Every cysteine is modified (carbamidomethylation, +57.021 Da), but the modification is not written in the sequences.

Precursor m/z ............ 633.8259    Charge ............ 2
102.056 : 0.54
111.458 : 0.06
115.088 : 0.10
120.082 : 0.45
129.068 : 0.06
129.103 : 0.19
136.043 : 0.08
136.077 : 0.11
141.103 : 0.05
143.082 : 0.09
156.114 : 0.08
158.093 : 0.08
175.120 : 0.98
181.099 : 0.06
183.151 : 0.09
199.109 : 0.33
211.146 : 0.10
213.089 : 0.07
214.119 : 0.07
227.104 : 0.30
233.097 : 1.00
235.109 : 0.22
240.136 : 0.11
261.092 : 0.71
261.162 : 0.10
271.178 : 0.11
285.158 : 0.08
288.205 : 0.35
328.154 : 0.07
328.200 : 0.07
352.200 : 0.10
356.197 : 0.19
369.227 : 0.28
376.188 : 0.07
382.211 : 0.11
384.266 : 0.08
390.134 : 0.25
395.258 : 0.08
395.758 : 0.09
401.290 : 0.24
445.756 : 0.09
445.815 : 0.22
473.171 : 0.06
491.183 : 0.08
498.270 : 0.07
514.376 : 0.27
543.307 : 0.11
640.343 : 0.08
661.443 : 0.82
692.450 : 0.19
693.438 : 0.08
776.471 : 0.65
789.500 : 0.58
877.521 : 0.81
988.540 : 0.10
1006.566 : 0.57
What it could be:
- M[Oxidation]P[Oxidation]ETDFLIIR [90%]
Mods: oxidation on M1 and oxidation on P2; Elemental formula: C56H91N13O18S; Calculated monoisotopic mass: 1265.6326 Da; Error: +3.7 ppm; Explained intensity: 64%; Backbone bonds with an ion: 8 of 9; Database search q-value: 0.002; Observed mass: 1265.637 Da; Stretches of unproven order: M1-P2
Assignments:
a2 233.097
y1 175.120
y5 661.443
y7 877.521
b2 261.092
y6 776.471
y8 1006.566
E immonium 102.056
F immonium 120.082
y2 288.205
y4 514.376
b3 390.134
y3 401.290
y2-NH3 271.178
int(FL) 261.162
y1-NH3 158.093
b4 491.183
y3-NH3 384.266
int(DFL) 376.188
b4-H2O 473.171

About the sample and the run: The biological material was derived from Homo sapiens. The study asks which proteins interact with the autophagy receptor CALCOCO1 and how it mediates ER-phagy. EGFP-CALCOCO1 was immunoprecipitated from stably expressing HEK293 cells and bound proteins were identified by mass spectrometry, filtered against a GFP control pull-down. Recorded for this sample: strain: Flp-In T-REx HEK293; material: cell lysate; genotype: stable expression of EGFP-CALCOCO1; treatment: bait: EGFP-CALCOCO1; extract: GFP immunoprecipitate. Cleavage enzyme: trypsin. Instrument used: Q Exactive. Fragmentation used: HCD.